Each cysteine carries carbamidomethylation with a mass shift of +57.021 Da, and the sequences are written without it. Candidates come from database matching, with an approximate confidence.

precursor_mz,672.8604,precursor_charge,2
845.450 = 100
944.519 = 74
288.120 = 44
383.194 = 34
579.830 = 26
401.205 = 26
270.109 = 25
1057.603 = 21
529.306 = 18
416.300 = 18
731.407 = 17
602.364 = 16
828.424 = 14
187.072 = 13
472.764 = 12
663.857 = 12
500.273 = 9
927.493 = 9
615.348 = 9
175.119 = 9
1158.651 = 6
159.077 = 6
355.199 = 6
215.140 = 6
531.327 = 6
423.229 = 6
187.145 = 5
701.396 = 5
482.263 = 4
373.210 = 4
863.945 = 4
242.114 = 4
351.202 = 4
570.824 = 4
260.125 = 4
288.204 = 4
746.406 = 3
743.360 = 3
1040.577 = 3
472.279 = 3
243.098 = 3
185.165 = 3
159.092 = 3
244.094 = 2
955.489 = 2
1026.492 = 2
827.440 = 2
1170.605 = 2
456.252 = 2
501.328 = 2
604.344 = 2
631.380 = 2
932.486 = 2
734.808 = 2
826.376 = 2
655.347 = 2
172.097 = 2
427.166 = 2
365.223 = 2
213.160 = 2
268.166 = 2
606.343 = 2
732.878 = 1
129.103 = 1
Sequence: N(deam)ATLVNEADKLR
How sure: firm
Modified residues: deamidation on N1; Molecular formula: C56H97N17O21; Error: +1.3 ppm; Intensity explained: 90%; Bonds covered: 11 of 11; Protein: Aminopeptidase N (ANPEP, P15144); Position in protein: 818-829; Protein's organism: Homo sapiens
Peak annotations:
159.077	a2
175.119	y1
185.165	LV-CO internal
187.072	b2
187.145	TL-CO internal
213.160	LV internal
215.140	TL internal
244.094	NE internal
260.125	a3
270.109	b3-H2O
288.120	b3
288.204	y2
373.210	a4
383.194	b4-H2O
401.205	b4
416.300	y3
423.229	y7++
472.279	a5
472.764	y8++
482.263	b5-H2O
500.273	b5
529.306	y9++
531.327	y4
570.824	y10-H2O++
579.830	y10++
602.364	y5
606.343	y11-H2O++
615.348	y11++
663.857	prec-H2O++
731.407	y6
743.360	b7
827.440	y7-H2O
828.424	y7-NH3
845.450	y7
927.493	y8-NH3
944.519	y8
1040.577	y9-NH3
1057.603	y9
1158.651	y10
1170.605	b11

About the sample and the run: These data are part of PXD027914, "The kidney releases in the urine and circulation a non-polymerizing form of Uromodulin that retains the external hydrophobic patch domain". The sample under study is from Homo sapiens. Sample details: method: Orbitrap Fusion Lumos, trypsin digest, EThcD. The proteins had been digested by trypsin. Ion dissociation was performed by HCD.